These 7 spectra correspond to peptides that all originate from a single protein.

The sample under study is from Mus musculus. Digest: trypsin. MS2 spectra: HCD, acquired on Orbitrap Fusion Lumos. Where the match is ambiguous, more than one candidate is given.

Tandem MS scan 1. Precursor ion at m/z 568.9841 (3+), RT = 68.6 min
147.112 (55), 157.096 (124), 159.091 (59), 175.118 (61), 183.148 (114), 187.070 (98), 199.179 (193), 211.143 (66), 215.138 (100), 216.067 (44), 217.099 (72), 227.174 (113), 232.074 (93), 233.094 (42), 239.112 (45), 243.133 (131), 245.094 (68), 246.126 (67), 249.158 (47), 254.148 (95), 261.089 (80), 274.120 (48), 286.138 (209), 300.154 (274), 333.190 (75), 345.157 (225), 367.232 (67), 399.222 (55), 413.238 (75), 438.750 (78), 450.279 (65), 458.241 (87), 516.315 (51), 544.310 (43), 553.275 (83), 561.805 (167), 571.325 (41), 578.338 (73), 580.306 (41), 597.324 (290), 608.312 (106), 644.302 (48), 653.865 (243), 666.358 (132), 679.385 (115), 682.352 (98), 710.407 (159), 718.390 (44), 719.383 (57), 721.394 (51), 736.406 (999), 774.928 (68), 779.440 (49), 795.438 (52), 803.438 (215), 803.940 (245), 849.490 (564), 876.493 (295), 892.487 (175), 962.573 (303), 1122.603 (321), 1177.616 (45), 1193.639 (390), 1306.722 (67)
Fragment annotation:
- y6, 736.41
- y7, 849.49
- y10, 1193.64
- y9, 1122.60
- y8, 962.57
- y10++, 597.32
- int. GQ[+0.9840]L, 300.15
- y14++ M+1, 803.94
- y11++, 653.87
- int. LAC[+57.0215], 345.16
- y14++, 803.44
- b3, 286.14
- int. LL-CO, 199.18
- y9++, 561.81
- y12++, 710.41
- int. Q[+0.9840]L, 243.13
- b2, 157.10
- y5, 679.39
- int. LL, 227.17
- int. Q[+0.9840]L-CO, 215.14
- int. GQ[+0.9840], 187.07
- int. AC[+57.0215], 232.07
- int. LLAC[+57.0215], 458.24
- int. GQ[+0.9840]LL, 413.24
- y4, 578.34
- y13++, 774.93
- int. C[+57.0215]L-CO, 246.13
- y11, 1306.72
- y3, 450.28
- y6-NH3, 719.38
- b4, 399.22
- y1, 147.11
- int. C[+57.0215]L, 274.12
- y6-H2O, 718.39
Candidates, best first:
1. VGQ[+0.9840]LLAC[+57.0215]LIGTQFRK, probability 99%

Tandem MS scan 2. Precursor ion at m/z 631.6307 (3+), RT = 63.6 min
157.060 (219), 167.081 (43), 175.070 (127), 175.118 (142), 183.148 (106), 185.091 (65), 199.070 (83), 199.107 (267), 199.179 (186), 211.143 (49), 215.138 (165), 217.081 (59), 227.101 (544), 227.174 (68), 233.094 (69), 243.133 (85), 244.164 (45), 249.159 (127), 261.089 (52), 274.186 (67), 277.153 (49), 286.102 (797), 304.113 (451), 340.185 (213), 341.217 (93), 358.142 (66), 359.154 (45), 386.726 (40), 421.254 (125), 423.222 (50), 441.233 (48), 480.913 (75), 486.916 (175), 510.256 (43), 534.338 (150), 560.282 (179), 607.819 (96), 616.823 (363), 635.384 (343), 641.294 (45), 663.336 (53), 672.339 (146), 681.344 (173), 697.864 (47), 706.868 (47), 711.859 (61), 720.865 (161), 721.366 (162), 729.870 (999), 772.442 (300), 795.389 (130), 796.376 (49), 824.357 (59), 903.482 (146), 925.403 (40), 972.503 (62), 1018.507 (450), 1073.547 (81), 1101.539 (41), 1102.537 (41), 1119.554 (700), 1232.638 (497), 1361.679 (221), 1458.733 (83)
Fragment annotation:
- y12++, 729.87
- b3-H2O, 286.10
- y9, 1119.55
- int. PE, 227.10
- y10, 1232.64
- b3, 304.11
- y8, 1018.51
- y10++, 616.82
- y5, 635.38
- y6, 772.44
- int. PE-CO, 199.11
- y11, 1361.68
- b2-H2O, 157.06
- int. PEL, 340.19
- y9++, 560.28
- y11++, 681.34
- int. LT, 215.14
- y12-H2O++ M+1, 721.37
- y12-H2O++, 720.87
- y4, 534.34
- y11-H2O++, 672.34
- y7, 903.48
- y1, 175.12
- y13++, 795.39
- b2, 175.07
- y3, 421.25
- y10-H2O++, 607.82
- int. EL, 243.13
- int. SE-H2O, 199.07
- y12, 1458.73
- int. EM-CO, 233.09
- y2, 274.19
- int. EMP, 358.14
- int. SE, 217.08
- int. EM, 261.09
- int. PELT, 441.23
- y9-H2O, 1101.54
- y9-NH3, 1102.54
- y6++, 386.73
Candidates, best first:
1. SSEMPELTS[+27.9949]MHTLFVR, probability 85%

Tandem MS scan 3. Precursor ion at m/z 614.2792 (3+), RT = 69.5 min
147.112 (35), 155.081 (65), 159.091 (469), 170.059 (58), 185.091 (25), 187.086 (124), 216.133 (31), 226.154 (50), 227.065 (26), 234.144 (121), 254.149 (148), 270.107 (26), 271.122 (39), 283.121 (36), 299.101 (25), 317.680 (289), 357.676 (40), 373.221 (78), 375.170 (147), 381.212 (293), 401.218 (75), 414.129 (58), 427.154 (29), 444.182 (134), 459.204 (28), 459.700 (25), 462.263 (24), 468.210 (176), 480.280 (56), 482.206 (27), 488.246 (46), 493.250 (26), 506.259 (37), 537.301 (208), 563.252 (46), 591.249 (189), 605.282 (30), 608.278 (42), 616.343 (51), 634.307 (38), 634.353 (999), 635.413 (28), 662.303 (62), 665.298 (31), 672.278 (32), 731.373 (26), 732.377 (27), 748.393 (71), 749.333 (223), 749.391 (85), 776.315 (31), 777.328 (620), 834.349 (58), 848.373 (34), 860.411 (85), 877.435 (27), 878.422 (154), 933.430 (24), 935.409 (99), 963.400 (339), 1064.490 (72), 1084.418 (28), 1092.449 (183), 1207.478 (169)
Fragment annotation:
- y6, 634.35
- b6, 777.33
- Imm-W, 159.09
- b7, 963.40
- y3, 381.21
- y6++, 317.68
- a6, 749.33
- y5, 537.30
- b5, 591.25
- b8, 1092.45
- b9, 1207.48
- y8, 878.42
- int. PGV, 254.15
- b4, 444.18
- y2, 234.14
- a7, 935.41
- y8-H2O, 860.41
- int. PGVF, 401.22
- int. PG, 155.08
- y4, 480.28
- y6-H2O, 616.34
- int. PGVFS, 488.25
- a5, 563.25
- precursor-H2O+++, 608.28
- y1, 147.11
- b11-H2O++, 672.28
- y2-H2O, 216.13
- int. DRFW, 605.28
- b4-NH3, 427.15
- b7++, 482.21
- int. N[+0.9840]PG, 270.11
- y7-H2O, 731.37
Candidates, best first:
1. DGDRFWWEN[+0.9840]PGVFSK, probability 98%

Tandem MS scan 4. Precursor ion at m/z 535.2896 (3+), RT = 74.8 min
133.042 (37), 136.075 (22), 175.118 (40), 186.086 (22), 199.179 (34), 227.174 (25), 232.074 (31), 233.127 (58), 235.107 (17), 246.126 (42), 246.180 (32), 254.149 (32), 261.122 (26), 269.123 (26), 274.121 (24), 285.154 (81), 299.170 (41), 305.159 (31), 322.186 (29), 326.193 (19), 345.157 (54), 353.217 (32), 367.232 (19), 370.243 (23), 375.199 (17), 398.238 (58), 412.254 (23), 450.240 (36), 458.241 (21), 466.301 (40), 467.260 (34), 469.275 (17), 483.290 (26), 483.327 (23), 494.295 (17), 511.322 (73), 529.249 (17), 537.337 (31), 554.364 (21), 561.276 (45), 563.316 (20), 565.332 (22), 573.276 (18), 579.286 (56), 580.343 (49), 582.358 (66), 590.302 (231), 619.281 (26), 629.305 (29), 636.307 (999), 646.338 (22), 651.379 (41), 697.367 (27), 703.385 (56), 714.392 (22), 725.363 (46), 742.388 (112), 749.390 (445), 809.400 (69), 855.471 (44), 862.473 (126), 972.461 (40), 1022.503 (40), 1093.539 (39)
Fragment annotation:
- y5, 636.31
- y6, 749.39
- y7, 862.47
- b7, 742.39
- b3, 285.15
- b5, 511.32
- b6, 582.36
- b4, 398.24
- y4, 579.29
- int. LAC[+57.0215], 345.16
- b7-NH3, 725.36
- y4-H2O, 561.28
- b8, 855.47
- int. C[+57.0215]L-CO, 246.13
- int. GQL, 299.17
- y8, 1022.50
- y1, 175.12
- y9, 1093.54
- Imm-C(cam), 133.04
- y3, 450.24
- int. LL-CO, 199.18
- int. AC[+57.0215], 232.07
- y2-NH3, 305.16
- y2, 322.19
- y5-NH3, 619.28
- int. LL, 227.17
- int. C[+57.0215]L, 274.12
- int. GQLL, 412.25
- a4, 370.24
- a5, 483.33
- b6-NH3, 565.33
- int. GQ, 186.09
- a7, 714.39
- a6, 554.36
- int. LLAC[+57.0215], 458.24
- b5-NH3, 494.30
- y6++, 375.20
Candidates, best first:
1. VGQLLAC[+57.0215]LIGT[+27.9949]QFR, probability 90%

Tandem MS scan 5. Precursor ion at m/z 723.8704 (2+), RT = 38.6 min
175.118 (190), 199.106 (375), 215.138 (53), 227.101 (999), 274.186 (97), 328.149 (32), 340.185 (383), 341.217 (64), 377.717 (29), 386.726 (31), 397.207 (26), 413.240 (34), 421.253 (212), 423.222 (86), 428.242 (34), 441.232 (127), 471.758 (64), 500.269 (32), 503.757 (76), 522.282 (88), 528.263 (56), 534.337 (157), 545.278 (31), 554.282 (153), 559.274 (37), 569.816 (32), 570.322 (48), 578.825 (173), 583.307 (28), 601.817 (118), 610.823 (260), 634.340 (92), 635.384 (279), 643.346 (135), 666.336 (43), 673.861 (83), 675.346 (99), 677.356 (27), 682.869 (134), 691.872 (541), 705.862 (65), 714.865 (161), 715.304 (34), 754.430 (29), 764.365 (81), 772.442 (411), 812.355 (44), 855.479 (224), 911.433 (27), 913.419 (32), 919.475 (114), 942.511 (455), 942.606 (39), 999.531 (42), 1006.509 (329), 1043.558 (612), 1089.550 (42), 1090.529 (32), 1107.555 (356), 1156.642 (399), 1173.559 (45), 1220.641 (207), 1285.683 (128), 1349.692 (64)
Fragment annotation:
- b2, 227.10
- y9-CH4SO, 1043.56
- precursor-CH4SO++, 691.87
- y8-CH4SO, 942.51
- y6, 772.44
- y10-CH4SO, 1156.64
- b3, 340.19
- a2, 199.11
- y9, 1107.56
- y8, 1006.51
- y5, 635.38
- y10++, 610.82
- y7-CH4SO, 855.48
- y3, 421.25
- y10, 1220.64
- y1, 175.12
- y10-CH4SO++, 578.83
- precursor-H2O++, 714.87
- y4, 534.34
- y9++, 554.28
- y11-CH4SO++, 643.35
- y11-CH4SO, 1285.68
- b4, 441.23
- y10-H2O++, 601.82
- y7, 919.48
- y11++, 675.35
- y2, 274.19
- y9-CH4SO++, 522.28
- b4-H2O, 423.22
- y8++, 503.76
- y8-CH4SO++, 471.76
- y11, 1349.69
- b5, 528.26
- int. LT, 215.14
- b10, 1173.56
- b7, 812.36
- y11-H2O++, 666.34
- y9-H2O, 1089.55
- a4, 413.24
- a5, 500.27
- y9-NH3, 1090.53
- y9-H2O++, 545.28
- y6++, 386.73
- y6-H2O++, 377.72
- y6-H2O, 754.43
Candidates, best first:
1. PELTSM[+15.9949]HTLFVR, probability 99%

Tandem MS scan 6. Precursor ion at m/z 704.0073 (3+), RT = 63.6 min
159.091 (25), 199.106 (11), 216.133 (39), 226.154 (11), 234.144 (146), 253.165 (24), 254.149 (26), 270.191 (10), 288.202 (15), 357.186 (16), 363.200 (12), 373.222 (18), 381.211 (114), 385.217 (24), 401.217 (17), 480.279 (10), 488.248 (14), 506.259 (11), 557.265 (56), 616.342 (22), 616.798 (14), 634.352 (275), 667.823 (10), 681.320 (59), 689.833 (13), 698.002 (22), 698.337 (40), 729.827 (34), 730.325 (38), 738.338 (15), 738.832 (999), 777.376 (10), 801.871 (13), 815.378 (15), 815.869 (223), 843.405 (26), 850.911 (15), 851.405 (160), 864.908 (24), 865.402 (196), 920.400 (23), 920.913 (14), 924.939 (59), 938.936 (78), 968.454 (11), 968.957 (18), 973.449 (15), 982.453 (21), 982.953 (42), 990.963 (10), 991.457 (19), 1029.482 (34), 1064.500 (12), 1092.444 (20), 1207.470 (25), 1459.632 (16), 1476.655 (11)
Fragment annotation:
- b11++, 738.83
- y6, 634.35
- b13++, 815.87
- b14++, 865.40
- y2, 234.14
- y3, 381.21
- b15++, 938.94
- b10++, 681.32
- b5, 557.27
- b16++ M+1, 982.95
- precursor-NH3+++, 698.34
- y2-H2O, 216.13
- b11-NH3++, 730.33
- b11-H2O++, 729.83
- b8-NH3, 1029.48
- int. PGV, 254.15
- b7-NH3, 843.41
- Imm-W, 159.09
- b2-NH3, 253.17
- b3, 385.22
- precursor-H2O+++, 698.00
- y6-H2O, 616.34
- b16++, 982.45
- int. PGVF, 401.22
- b11-NH3, 1459.63
- b6++, 357.19
- b16-H2O++, 973.45
- b9++, 616.80
- y15++, 920.91
- int. PGVFS, 488.25
- y3-H2O, 363.20
- y9, 1064.50
- b11, 1476.66
- y12++, 777.38
- b2, 270.19
- y4, 480.28
Candidates, best first:
1. LRDGDRFWWEN[+0.9840]PGVFSK, probability 99%

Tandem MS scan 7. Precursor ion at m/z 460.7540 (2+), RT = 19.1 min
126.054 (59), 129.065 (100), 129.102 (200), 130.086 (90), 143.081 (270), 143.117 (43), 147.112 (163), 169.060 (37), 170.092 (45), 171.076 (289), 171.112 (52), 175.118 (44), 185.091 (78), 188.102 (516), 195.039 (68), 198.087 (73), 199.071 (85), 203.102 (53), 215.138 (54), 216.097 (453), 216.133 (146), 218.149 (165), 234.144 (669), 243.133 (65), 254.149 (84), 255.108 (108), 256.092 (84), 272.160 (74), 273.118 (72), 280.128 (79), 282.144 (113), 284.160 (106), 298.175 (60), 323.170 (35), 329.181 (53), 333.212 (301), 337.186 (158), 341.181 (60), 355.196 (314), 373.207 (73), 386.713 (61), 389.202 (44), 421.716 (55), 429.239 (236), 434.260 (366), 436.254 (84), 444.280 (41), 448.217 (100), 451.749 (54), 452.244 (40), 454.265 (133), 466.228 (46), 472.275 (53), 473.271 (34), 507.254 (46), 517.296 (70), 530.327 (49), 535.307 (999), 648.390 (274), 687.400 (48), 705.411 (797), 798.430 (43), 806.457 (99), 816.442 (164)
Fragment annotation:
- y5, 535.31
- y7, 705.41
- y2, 234.14
- a2, 188.10
- b2, 216.10
- y4, 434.26
- y3, 333.21
- y6, 648.39
- y1-H2O, 129.10
- y1, 147.11
- y2-H2O, 216.13
- b3-H2O, 255.11
- y8, 806.46
- y1-NH3, 130.09
- b2-NH3, 199.07
- b3-NH3, 256.09
- int. TGI-H2O, 254.15
- int. TT-H2O, 185.09
- int. TGI, 272.16
- b2-H2O, 198.09
- int. TGIT, 373.21
- b3, 273.12
- y5-H2O, 517.30
- precursor-H2O++, 451.75
- int. IT, 215.14
- int. TT, 203.10
- int. GI, 171.11
- y7-H2O, 687.40
- int. TTVS, 389.20
- int. GI-CO, 143.12
- precursor-NH3++, 452.24
Candidates, best first:
1. NTGITTVSK, probability 99%

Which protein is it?
Myeloperoxidase (Mpo, P11247).

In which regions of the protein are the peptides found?
SSEMPELTSMHTLFVR (380-395), PELTSMHTLFVR (384-395), VGQLLACLIGTQFR (631-644), VGQLLACLIGTQFRK (631-645), LRDGDRFWWENPGVFSK (646-662), DGDRFWWENPGVFSK (648-662), NTGITTVSK (680-688).

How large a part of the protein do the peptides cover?
Out of 718 residues, 57; that is 8%.